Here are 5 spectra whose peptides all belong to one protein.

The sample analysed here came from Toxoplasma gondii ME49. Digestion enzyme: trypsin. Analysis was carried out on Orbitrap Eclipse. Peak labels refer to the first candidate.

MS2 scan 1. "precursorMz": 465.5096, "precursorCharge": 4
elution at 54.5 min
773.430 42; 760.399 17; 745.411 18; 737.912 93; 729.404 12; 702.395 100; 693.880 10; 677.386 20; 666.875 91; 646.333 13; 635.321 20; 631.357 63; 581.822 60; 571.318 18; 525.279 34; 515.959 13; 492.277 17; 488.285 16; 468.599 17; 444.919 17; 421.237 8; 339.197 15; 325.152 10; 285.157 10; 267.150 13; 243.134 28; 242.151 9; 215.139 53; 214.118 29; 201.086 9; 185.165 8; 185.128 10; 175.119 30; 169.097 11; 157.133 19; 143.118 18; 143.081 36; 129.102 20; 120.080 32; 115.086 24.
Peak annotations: 175.119 y1 | 677.386 y5 | 339.197 y5++ | 525.279 y8++ | 581.822 y9++ | 631.357 y10++ | 421.237 y10+++ | 666.875 y11++ | 444.919 y11+++ | 702.395 y12++ | 468.599 y12+++ | 737.912 y13++ | 492.277 y13+++ | 773.430 y14++ | 515.959 y14+++ | 243.134 b2 | 693.880 y12-NH3++ | 729.404 y13-NH3++ | 215.139 a2 | 115.086 internal AA-CO | 143.081 internal AA | 201.086 internal EA | 214.118 internal AAA | 242.151 internal AAV | 285.157 internal AAAA | 120.080 immonium F
Sequence: LEAAAAAVIKEDQAFRR
Estimated probability: 99%

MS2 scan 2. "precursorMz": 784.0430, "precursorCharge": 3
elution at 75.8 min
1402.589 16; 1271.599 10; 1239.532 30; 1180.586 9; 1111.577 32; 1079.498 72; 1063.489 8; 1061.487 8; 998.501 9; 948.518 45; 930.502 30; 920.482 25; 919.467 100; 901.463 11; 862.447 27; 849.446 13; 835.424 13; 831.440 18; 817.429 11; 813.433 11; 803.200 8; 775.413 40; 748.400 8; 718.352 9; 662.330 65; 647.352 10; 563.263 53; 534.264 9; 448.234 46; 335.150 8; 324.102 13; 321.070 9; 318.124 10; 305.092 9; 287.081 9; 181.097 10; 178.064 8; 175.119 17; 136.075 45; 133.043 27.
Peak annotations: 175.119 y1 | 335.150 y2 | 448.234 y3 | 563.263 y4 | 662.330 y5 | 775.413 y6 | 862.447 y7 | 919.467 y8 | 1079.498 y9 | 1239.532 y10 | 1402.589 y11 | 534.264 b5 | 647.352 b6 | 748.400 b7 | 849.446 b8 | 948.518 b9 | 1111.577 b10 | 1271.599 b11 | 318.124 y2-NH3 | 901.463 y8-H2O | 1061.487 y9-H2O | 831.440 b8-H2O | 930.502 b9-H2O | 287.081 internal C(cam)GS-H2O | 305.092 internal C(cam)GS | 321.070 internal C(cam)C(cam) | 324.102 internal YC(cam) | 133.043 immonium C(cam) | 136.075 immonium Y
Sequence: IPEHGLTTVYC(cam)C(cam)GSLVDLC(cam)R
Estimated probability: 90%

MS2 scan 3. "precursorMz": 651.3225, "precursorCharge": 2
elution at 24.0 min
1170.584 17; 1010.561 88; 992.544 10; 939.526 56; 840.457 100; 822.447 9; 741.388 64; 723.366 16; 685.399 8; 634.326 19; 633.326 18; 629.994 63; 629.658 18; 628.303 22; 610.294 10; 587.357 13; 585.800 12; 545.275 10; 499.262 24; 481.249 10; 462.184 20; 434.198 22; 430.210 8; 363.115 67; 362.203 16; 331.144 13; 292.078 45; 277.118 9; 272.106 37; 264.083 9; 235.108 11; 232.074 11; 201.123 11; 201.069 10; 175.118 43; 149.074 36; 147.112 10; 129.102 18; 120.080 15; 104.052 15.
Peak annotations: 147.112 y1 | 362.203 y4 | 499.262 y5 | 628.303 y6 | 741.388 y7 | 840.457 y8 | 939.526 y9 | 1010.561 y10 | 1170.584 y11 | 585.800 y11++ | 292.078 b2 | 363.115 b3 | 462.184 b4 | 129.102 y1-H2O | 481.249 y5-H2O | 610.294 y6-H2O | 822.447 y8-H2O | 992.544 y10-H2O | 264.083 a2 | 232.074 internal C(cam)A | 331.144 internal C(cam)AV | 430.210 internal C(cam)AVV | 104.052 immonium M
Sequence: MC(cam)AVVIEHTGGK
Estimated probability: 99%

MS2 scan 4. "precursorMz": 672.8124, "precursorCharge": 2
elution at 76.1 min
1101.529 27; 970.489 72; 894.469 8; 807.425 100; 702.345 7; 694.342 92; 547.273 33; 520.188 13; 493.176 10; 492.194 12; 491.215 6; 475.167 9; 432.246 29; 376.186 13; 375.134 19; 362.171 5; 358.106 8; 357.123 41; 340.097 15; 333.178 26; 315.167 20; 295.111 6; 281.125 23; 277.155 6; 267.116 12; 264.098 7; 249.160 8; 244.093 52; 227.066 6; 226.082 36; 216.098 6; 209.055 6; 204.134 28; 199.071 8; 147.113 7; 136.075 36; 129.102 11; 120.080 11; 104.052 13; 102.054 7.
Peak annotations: 147.113 y1 | 204.134 y2 | 333.178 y3 | 432.246 y4 | 547.273 y5 | 694.342 y6 | 807.425 y7 | 970.489 y8 | 1101.529 y9 | 244.093 b2 | 375.134 b3 | 129.102 y1-H2O | 315.167 y3-H2O | 226.082 b2-H2O | 227.066 b2-NH3 | 357.123 b3-H2O | 358.106 b3-NH3 | 520.188 b4-H2O | 102.054 a1 | 216.098 a2 | 249.160 internal YL-CO | 267.116 internal MY-CO | 277.155 internal YL | 295.111 internal MY | 362.171 internal FDV | 376.186 internal LFD | 491.215 internal FDVE | 104.052 immonium M | 120.080 immonium F | 136.075 immonium Y
Sequence: ENMYLFDVEGK
Estimated probability: 99%

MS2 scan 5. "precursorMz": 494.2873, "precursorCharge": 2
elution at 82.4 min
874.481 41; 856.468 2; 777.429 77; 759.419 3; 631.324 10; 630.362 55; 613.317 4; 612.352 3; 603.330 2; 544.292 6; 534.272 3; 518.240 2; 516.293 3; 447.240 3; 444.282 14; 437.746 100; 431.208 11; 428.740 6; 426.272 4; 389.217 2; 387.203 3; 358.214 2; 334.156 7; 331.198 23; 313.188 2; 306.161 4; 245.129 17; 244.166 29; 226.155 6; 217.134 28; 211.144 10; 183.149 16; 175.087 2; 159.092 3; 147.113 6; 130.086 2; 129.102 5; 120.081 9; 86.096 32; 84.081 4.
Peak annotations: 147.113 y1 | 244.166 y2 | 331.198 y3 | 444.282 y4 | 630.362 y5 | 777.429 y6 | 389.217 y6++ | 874.481 y7 | 437.746 y7++ | 211.144 b2 | 358.214 b3 | 544.292 b4 | 129.102 y1-H2O | 130.086 y1-NH3 | 226.155 y2-H2O | 313.188 y3-H2O | 426.272 y4-H2O | 612.352 y5-H2O | 759.419 y6-H2O | 856.468 y7-H2O | 428.740 y7-H2O++ | 183.149 a2 | 217.134 internal PF-CO | 245.129 internal PF | 306.161 internal FW-CO | 334.156 internal FW | 387.203 internal WLS | 431.208 internal PFW | 447.240 internal FWL | 534.272 internal FWLS | 631.324 internal PFWLS | 84.081 immonium K-NH3 | 86.096 immonium L/I | 120.081 immonium F | 159.092 immonium W
Sequence: LPFWLSPK
Estimated probability: 99%

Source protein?
threonine--tRNA ligase (TGME49_300260, S8EWL8).

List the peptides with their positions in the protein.
LEAAAAAVIKEDQAFRR (275-291), IPEHGLTTVYCCGSLVDLCR (317-336), ENMYLFDVEGK (469-479), MCAVVIEHTGGK (714-725), LPFWLSPK (726-733).

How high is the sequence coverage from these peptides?
8% (68 of 844 residues).